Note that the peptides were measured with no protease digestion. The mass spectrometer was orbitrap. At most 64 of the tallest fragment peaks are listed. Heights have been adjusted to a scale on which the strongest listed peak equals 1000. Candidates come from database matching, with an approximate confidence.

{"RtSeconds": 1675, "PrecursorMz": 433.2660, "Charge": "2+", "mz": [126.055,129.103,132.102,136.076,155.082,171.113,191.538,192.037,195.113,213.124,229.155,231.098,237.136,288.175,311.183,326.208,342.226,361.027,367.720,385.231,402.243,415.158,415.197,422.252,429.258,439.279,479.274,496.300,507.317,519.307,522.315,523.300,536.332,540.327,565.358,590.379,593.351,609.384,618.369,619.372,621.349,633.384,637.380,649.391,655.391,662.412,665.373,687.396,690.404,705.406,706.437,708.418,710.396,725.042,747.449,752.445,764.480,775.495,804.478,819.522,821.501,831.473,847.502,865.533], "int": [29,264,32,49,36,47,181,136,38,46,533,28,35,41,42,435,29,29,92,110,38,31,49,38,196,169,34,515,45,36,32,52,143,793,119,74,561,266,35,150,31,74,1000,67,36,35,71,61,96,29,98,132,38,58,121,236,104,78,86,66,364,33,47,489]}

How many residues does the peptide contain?
Residues: 8.

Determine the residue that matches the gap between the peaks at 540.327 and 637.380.
Between the peaks lies a gap of 97.053, matching proline (P), for which the residue mass is 97.053.

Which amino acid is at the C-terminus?
Residue: leucine or isoleucine (L/I).

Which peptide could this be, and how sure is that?
TPRGKPPL
Confidence in the match: good

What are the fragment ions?
132.102: y1 | 229.155: y2 | 326.208: y3 | 764.480: y7 | 540.327: b5 | 637.380: b6 | 367.720: b7^2 | 747.449: y7-NH3 | 522.315: b5-H2O | 523.300: b5-NH3 | 619.372: b6-H2O | 171.113: a2 | 609.384: a6 | 865.533: p | 311.183: PRG internal | 342.226: RGK internal | 439.279: PRGK internal | 536.332: PRGKP internal | 633.384: PRGKPP internal

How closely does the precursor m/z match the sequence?
Theoretical m/z 433.2663; mass error -0.8 ppm.